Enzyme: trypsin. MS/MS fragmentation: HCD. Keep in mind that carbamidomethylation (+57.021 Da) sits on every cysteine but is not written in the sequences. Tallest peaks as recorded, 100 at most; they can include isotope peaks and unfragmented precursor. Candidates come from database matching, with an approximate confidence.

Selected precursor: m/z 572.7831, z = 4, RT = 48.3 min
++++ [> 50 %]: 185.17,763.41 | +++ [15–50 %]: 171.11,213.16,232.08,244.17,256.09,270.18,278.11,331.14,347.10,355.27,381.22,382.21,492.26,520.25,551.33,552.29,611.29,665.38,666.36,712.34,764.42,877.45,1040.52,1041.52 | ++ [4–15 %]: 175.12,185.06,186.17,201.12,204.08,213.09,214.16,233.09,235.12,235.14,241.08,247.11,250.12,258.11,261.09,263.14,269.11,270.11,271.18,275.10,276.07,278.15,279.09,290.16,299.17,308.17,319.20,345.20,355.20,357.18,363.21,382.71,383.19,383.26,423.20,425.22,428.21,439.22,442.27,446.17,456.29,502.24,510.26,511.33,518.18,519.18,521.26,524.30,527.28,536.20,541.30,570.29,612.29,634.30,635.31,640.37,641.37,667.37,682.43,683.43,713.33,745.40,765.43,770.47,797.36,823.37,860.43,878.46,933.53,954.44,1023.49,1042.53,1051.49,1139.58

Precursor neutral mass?
The value is 2287.103 Da, the product of (m/z − 1.00728) and 4.

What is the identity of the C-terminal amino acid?
K, that is, lysine.

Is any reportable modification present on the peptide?
No modifications to list.

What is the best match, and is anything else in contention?
VIGIQEYDCAVYNPDGIHPK
Confidence: very high

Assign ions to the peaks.
m/z 763.41: y7+
m/z 185.17: a2+
m/z 764.42: y7+ isotope
m/z 551.33: y5+
m/z 1040.52: y9+
m/z 382.21: y7++
m/z 520.25: int. PDGIH
m/z 270.18: b3+
m/z 213.16: b2+
m/z 244.17: y2+
m/z 877.45: y8+
m/z 381.22: y3+
m/z 347.10: int. DCA
m/z 278.11: int. YN
m/z 171.11: int. IG
m/z 1041.52: y9+ isotope
m/z 666.36: y6+
m/z 331.14: int. CAV
m/z 232.08: int. CA
m/z 355.27: a4+
m/z 258.11: int. QE
m/z 640.37: b6+
m/z 235.14: int. VY-CO
m/z 299.17: int. GIQ
m/z 308.17: int. GIH
m/z 878.46: y8+ isotope
m/z 276.07: int. DC
m/z 765.43: y7+ 2nd isotope
m/z 428.21: int. GIQE
m/z 382.71: y7++ isotope
m/z 204.08: int. CA-CO
m/z 235.12: int. HP
m/z 521.26: int. PDGIH isotope
m/z 745.40: y7-H2O+
m/z 383.26: b4+
m/z 1139.58: y10+
m/z 511.33: b5+
m/z 186.17: a2+ isotope
m/z 1023.49: y9-NH3+
m/z 446.17: int. DCAV
m/z 667.37: y6+ isotope
m/z 1042.53: y9+ 2nd isotope
m/z 860.43: y8-NH3+
m/z 213.09: int. PD
m/z 263.14: int. VY
m/z 270.11: int. PDG
m/z 363.21: y3-H2O+
m/z 536.20: int. QEYD
m/z 214.16: b2+ isotope
m/z 423.20: int. DGIH
m/z 250.12: int. YN-CO
m/z 641.37: b6+ isotope
m/z 271.18: b3+ isotope
m/z 570.29: y10++

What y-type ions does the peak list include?
y2, y3, y5, y6, y7, y8, y9 and y10.

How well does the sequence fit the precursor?
The theoretical value, m/z 572.7809, yields a relative error of +3.9 ppm.